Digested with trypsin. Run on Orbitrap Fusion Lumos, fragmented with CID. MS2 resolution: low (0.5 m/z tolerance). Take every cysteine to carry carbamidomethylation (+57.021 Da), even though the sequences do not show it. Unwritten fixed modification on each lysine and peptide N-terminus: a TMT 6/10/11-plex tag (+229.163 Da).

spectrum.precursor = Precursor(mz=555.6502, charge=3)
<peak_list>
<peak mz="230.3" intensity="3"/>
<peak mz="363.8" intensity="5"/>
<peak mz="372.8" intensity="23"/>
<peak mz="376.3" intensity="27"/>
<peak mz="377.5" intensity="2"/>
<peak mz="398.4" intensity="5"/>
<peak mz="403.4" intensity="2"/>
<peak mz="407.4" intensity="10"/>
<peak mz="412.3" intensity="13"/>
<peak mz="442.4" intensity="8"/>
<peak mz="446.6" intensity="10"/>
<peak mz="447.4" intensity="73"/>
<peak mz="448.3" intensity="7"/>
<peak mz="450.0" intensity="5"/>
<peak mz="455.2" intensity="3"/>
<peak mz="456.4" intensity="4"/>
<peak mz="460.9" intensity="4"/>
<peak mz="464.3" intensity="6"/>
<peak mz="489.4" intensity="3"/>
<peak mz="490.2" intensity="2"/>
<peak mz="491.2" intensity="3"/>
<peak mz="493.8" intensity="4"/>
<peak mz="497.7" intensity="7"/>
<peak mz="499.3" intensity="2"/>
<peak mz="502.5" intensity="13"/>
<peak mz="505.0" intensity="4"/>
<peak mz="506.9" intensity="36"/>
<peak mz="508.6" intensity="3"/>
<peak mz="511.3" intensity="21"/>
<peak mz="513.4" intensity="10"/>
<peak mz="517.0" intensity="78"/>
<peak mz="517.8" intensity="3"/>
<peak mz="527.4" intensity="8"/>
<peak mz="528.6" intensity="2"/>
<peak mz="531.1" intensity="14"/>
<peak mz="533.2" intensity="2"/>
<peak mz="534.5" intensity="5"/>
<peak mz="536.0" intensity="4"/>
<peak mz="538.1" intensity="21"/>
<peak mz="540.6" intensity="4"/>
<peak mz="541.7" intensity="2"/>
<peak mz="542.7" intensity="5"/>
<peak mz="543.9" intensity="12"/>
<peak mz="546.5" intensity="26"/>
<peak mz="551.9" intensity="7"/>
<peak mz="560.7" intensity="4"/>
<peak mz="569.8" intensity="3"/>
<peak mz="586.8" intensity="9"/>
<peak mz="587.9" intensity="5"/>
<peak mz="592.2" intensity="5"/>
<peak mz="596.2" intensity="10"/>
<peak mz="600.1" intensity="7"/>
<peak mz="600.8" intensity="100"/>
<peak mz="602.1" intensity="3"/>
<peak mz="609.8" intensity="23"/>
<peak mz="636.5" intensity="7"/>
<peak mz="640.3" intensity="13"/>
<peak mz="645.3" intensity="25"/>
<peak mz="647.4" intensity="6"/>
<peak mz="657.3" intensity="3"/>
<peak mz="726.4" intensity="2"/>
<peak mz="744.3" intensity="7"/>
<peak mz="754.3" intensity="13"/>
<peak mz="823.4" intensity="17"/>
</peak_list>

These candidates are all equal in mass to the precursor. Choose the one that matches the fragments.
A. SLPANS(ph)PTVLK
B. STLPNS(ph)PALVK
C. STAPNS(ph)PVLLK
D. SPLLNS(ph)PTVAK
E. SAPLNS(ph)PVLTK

SPLLNS(ph)PTVAK, listed as D. The number of matched b and y ions is 5 for A, 2 for B, 5 for C, 12 for D and 2 for E.

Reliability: 0.99
Interpreted peaks: 376.3 y1 +K; 447.4 y2 +A; 546.5 y3 +V; 647.4 y4 +T; 372.8 y5++ +P; 456.4 y6++ +S(ph); 513.4 y7++ +N; 527.4 b3 +SPL; 640.3 b4 +L; 609.8 b9++; 645.3 b10++ +A; 407.4 y6-H3PO4++; 464.3 y7-H3PO4++; 823.4 b6-H3PO4; 412.3 b6-H3PO4++; 460.9 b7-H3PO4++; 511.3 b8-H3PO4++; 600.8 b9-H2O++; 377.5 y1 13C; 448.3 y2 13C; 528.6 b3 13C